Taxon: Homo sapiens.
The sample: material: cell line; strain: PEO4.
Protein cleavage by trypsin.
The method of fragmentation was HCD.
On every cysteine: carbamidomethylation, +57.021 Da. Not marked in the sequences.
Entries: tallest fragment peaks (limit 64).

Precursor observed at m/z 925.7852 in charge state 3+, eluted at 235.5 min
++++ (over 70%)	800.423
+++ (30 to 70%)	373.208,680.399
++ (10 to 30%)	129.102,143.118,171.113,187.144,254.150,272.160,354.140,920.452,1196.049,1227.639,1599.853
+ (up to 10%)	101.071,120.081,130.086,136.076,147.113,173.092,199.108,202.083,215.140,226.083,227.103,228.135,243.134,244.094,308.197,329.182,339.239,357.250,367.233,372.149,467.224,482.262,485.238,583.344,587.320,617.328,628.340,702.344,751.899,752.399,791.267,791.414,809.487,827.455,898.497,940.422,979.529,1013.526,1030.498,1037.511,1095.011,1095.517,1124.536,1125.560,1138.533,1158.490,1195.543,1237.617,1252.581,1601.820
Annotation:
y1 +K: 147.113
y3 +PE: 373.208
y5 +PL: 583.344
y6 +P: 680.399
y7 +F: 827.455
y8 +A: 898.497
y9 +D: 1013.526
y13++: 751.899
y14 +P: 1599.853
y14++: 800.423
y18++: 1030.498
y19++ +E: 1095.011
y20++ +S: 1138.533
y21++ +N: 1195.543
b2 +VA: 171.113
b3 +T: 272.160
y1-H2O: 129.102
y1-NH3: 130.086
y14-H2O++: 791.414
b3-H2O: 254.150
b4-H2O: 367.233
b5-NH3: 482.262
b11-NH3: 1158.490
a2: 143.118
int. AT: 173.092
int. TL-CO: 187.144
int. PT: 199.108
int. NS: 202.083
int. TL: 215.140
int. PE: 227.103
int. LN: 228.135
int. PPL: 308.197
int. TLN: 329.182
int. PPTYK: 587.320
int. PPTYKD: 702.344
Imm-F: 120.081
Imm-Y: 136.076
y13++ 13C: 752.399
y19++ 13C: 1095.517
y21++ 13C: 1196.049
Peptide: VATLNSEEESDPPTYKDAFPPLPEK via the M+1 peak
Match confidence: highly likely
Other possibilities: none
PTMs: none
Chemical formula: C124H188N28O44
Calculated mass: 2773.3334 Da
Protein: Vigilin (HDLBP, Q00341)
Position in protein: 26-50
Protein's organism: Homo sapiens
Order taken from the database: V1-A2, E8-D11, P13-K16, P21-L22, P23-E24